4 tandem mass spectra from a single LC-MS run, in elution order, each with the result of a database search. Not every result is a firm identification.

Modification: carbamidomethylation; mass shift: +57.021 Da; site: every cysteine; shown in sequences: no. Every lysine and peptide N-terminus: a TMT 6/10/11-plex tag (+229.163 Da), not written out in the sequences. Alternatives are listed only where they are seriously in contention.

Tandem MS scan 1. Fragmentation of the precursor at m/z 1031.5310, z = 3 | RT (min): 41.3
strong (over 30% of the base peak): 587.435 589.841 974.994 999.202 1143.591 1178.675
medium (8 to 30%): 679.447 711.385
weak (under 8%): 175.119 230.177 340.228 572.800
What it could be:
1) KPTY[Phospho]DPVSEDQDPLSSDFKR isolated at M+1 (75%)
2) KPT[Phospho]YDPVSEDQDPLSSDFKR isolated at M+1 (15%)
The fragments leave the site open.
Taxon: Homo sapiens
Interpreted peaks for the first candidate: {"175.119": "y1", "679.447": "y3", "340.228": "y3²⁺", "1178.675": "y8", "589.841": "y8²⁺", "711.385": "y10²⁺", "974.994": "y15²⁺", "587.435": "b1", "1143.591": "b5"}

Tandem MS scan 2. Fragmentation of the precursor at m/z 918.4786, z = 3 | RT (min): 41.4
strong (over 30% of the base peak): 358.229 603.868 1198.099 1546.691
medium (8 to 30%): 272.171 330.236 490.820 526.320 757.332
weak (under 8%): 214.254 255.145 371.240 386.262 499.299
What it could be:
1) QPAPKPEPSFSEY[Phospho]ASVQVPR isolated at M+1 (85%)
2) none of these (15%)
Molecular formula: C116[13C]8H193N28[15N]2O38P; Backbone bonds with an ion: 7 of 19; Taxon: Homo sapiens; Order taken from the database: P2-A3, P4-K5, P6-E7, P8-V16, P19-R20
Interpreted peaks: {"272.171": "y2", "371.240": "y3", "499.299": "y4", "1546.691": "y13", "1198.099": "y19²⁺", "358.229": "b1", "526.320": "b3", "490.820": "b5²⁺", "603.868": "b7²⁺", "255.145": "y2-NH3", "330.236": "a1"}

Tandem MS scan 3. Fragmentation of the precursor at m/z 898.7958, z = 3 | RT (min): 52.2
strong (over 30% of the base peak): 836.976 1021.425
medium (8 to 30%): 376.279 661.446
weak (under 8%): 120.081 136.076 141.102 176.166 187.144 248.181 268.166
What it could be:
1) AY[Phospho]TNFDAERDALNIETAIK isolated at M+1 (60%)
2) none of these (40%)
Interpreted peaks: {"376.279": "y1", "661.446": "y4", "836.976": "y13²⁺", "1021.425": "b6", "120.081": "immonium F", "136.076": "immonium Y"}

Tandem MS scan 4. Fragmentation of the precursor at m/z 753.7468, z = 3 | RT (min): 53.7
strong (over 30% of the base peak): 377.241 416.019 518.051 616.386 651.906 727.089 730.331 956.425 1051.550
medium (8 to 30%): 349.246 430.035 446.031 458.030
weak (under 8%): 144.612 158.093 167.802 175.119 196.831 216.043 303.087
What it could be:
1) FPIKWTAPEAALY[Phospho]GR isolated at M+1 (85%)
2) none of these (15%)
Molecular formula: C99[13C]8H163N22[15N]2O27P; Backbone bonds with an ion: 5 of 14; Order taken from the database: P2-T6, P8-E9, A10-G14
Interpreted peaks: {"175.119": "y1", "730.331": "y6", "956.425": "y8", "377.241": "b1", "616.386": "b6²⁺", "651.906": "b7²⁺", "158.093": "y1-NH3", "349.246": "a1", "216.043": "immonium Y(ph)"}

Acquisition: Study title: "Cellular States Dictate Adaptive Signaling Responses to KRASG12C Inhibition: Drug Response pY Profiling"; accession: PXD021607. Material from Homo sapiens was analysed. Experimental condition: material: KRAS G12C lung cancer cell lines; genotype: KRAS G12C; extract: phosphotyrosine peptide enrichment (anti-pY-1000 and IMAC). The peptides come from proteins digested with trypsin. Data were collected on Q Exactive.